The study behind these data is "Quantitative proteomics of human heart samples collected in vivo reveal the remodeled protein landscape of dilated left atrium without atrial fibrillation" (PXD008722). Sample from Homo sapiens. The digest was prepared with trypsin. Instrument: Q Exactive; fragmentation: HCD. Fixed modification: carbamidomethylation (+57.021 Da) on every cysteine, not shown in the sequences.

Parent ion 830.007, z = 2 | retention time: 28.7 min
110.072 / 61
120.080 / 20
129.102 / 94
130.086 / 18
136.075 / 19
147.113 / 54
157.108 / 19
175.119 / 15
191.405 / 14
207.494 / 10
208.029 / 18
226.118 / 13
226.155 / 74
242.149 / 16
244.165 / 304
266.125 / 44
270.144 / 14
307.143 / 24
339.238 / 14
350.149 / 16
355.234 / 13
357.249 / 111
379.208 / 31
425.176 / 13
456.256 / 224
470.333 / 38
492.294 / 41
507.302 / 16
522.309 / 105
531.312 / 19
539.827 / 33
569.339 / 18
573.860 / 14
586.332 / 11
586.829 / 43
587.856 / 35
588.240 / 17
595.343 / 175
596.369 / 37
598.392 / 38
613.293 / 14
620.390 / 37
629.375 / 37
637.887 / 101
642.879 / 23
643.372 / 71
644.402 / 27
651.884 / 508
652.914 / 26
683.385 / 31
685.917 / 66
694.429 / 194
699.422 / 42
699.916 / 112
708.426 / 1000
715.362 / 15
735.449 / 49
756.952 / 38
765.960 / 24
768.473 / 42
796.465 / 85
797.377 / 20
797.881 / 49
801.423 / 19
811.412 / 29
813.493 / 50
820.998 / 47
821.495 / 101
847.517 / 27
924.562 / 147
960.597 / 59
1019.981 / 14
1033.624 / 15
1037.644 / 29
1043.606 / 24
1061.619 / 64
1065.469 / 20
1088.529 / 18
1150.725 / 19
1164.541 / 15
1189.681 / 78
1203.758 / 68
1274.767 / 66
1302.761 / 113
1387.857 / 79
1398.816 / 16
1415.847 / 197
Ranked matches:
1) RALDLNLKHQILPK (prob. 0.99)
Modified residues: none; Formula: C75H131N23O19; Monoisotopic mass: 1657.9992 Da; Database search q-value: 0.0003; Organism: Homo sapiens; Neutral mass: 1657.999 Da; Order not fixed by the main ion series: R1-D4
Fragment matches:
- y1, 147.113
- y2, 244.165
- y3, 357.249
- y4, 470.333
- y5, 598.392
- y6, 735.449
- y10, 1203.758
- b4, 456.256
- b5, 569.339
- b6, 683.385
- b7, 796.465
- b8, 924.562
- b9, 1061.619
- b9^2+, 531.312
- b10, 1189.681
- b10^2+, 595.343
- b11, 1302.761
- b11^2+, 651.884
- b12, 1415.847
- b12^2+, 708.426
- b13^2+, 756.952
- y1-H2O, 129.102
- y1-NH3, 130.086
- y2-H2O, 226.155
- y3-H2O, 339.238
- b9-H2O, 1043.606
- b9-H2O^2+, 522.309
- b10-H2O^2+, 586.332
- b10-NH3^2+, 586.829
- b11-H2O^2+, 642.879
- b11-NH3^2+, 643.372
- b12-NH3, 1398.816
- b12-H2O^2+, 699.422
- b12-NH3^2+, 699.916
- a7, 768.473
- a9, 1033.624
- a11, 1274.767
- a12, 1387.857
- prec-H2O^2+, 820.998
- prec-NH3^2+, 821.495
- internal-QI, 242.149
- internal-HQ, 266.125
- internal-QIL, 355.234
- internal-HQI, 379.208
- internal-HQIL, 492.294
- internal-LKHQ, 507.302
- imm(H), 110.072